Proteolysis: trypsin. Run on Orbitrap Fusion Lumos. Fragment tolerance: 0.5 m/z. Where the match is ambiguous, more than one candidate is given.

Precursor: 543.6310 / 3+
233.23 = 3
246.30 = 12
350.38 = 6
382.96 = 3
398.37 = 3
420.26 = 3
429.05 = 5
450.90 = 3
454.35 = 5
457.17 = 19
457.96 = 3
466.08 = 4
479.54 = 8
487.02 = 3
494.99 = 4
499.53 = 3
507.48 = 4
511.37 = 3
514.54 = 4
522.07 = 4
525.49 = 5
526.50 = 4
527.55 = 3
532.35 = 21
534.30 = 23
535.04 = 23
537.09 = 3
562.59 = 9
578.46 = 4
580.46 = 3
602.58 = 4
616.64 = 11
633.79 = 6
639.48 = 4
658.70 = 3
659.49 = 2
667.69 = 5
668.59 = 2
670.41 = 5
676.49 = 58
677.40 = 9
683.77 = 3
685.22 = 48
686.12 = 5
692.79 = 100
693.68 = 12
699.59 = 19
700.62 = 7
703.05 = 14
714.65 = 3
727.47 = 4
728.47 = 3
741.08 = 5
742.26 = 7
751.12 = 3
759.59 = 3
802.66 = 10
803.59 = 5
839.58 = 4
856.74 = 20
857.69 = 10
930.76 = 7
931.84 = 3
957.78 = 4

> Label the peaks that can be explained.
246.30	y2 +VK
602.58	y6
699.59	y7 +P
350.38	y7^2
616.64	y11^2
685.22	y12^2 +H
398.37	b3 +FIH
511.37	b4 +L
639.48	b5 +Q
802.66	b6 +Y
930.76	b7 +K
466.08	b7^2
514.54	b8^2 +P
692.79	b12^2
457.17	b7-H2O^2 or y12^3
700.62	y7 iso1
803.59	b6 iso1
931.84	b7 iso1

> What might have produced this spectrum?
FIHLQYKPPSGDVK (99%)